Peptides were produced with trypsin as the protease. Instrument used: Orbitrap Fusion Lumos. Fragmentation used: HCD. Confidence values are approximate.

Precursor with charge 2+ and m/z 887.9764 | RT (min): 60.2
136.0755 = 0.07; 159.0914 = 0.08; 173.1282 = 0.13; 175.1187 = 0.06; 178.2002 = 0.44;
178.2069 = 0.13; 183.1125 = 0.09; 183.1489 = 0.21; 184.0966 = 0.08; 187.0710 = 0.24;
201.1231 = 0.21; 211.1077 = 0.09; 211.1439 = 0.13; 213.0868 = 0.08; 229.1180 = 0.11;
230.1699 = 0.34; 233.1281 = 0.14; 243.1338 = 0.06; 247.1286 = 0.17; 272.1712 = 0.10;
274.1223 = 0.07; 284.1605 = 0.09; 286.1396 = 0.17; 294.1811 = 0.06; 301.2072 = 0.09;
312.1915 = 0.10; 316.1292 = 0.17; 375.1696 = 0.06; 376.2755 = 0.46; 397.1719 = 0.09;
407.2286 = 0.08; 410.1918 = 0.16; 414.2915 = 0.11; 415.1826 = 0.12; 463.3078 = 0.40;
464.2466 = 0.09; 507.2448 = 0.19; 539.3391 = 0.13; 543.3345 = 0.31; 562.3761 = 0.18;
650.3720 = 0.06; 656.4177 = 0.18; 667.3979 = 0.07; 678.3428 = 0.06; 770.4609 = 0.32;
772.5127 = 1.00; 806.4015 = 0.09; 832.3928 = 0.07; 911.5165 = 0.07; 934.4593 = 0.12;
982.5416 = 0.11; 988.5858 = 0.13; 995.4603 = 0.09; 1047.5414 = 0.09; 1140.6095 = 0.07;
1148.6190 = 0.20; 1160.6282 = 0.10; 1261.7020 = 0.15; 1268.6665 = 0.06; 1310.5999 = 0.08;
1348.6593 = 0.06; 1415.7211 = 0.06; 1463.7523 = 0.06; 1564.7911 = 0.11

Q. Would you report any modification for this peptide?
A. Reportable modification: yes; carbamidomethylation on C7 and a TMT 6/10/11-plex tag on K14.

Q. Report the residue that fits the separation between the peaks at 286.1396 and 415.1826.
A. Observed difference: 129.0430. Matching residue: glutamate (E). Residue mass: 129.0426.

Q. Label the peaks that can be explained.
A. 201.12 (a2); 211.11 (b2-H2O); 229.12 (b2); 230.17 (cleaved tag); 286.14 (b3); 375.17 (LC[Carbamidomethyl]T internal); 376.28 (y1); 397.17 (b4-H2O); 415.18 (b4); 463.31 (y2); 562.38 (y3); 772.51 (y5); 988.59 (y7); 1148.62 (y8); 1261.70 (y9)

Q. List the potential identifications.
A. {"EVGEVLC[Carbamidomethyl]TDPLVSK[TMT6plex]": 0.99}

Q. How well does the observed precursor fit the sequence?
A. Calc. m/z 887.9765, error -0.2 ppm.

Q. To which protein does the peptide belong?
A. Succinate-semialdehyde dehydrogenase, mitochondrial (Aldh5a1, Q8BWF0), residues 254 to 267.

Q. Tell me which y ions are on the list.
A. y1, y2, y3, y5, y7, y8 and y9.

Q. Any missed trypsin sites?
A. Zero missed sites.